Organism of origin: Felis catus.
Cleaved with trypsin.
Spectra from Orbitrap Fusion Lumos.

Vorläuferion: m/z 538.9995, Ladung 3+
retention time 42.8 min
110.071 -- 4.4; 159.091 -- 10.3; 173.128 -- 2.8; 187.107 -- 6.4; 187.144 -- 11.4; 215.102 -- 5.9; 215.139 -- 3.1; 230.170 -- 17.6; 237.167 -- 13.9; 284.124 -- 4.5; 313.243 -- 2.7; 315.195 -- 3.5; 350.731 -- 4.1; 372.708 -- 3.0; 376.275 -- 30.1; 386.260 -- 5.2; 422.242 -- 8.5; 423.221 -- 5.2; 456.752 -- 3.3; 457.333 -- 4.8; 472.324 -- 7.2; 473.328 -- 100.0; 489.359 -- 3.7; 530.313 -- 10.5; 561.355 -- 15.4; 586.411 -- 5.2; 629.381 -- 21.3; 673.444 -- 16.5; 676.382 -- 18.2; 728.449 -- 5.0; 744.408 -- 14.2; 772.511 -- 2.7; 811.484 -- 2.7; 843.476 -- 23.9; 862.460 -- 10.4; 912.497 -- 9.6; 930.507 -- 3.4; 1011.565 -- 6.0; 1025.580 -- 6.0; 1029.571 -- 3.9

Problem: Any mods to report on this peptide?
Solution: Yes. Modification(s): a TMT 6/10/11-plex tag on K2 and a TMT 6/10/11-plex tag on K11.

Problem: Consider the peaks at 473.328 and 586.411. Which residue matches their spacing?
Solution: Gap of 113.083 observed, consistent with residue mass 113.084 for leucine or isoleucine (L/I).

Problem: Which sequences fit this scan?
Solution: {"VK[TMT6plex]GDVDVSLPK[TMT6plex]": "almost certain"}

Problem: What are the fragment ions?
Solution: internal VS = 187.11, internal DV = 215.10, cleaved tag = 230.17, y2++ = 237.17, b4++ = 315.20, y1+ = 376.28, b6++ = 422.24, b2+ = 457.33, y2+ = 473.33, internal K[TMT6plex]GD = 530.31, y3+ = 586.41, b4+ = 629.38, y4+ = 673.44, b5+ = 728.45, y5+ = 772.51, b6+ = 843.48, b8-H2O+ = 1011.57, b8+ = 1029.57

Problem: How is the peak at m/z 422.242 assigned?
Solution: The identity of the m/z 422.242 peak is b6++: the first 6 residues (VKGDVD), charge 2+.

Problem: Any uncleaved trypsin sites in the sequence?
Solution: missed=1; after K2.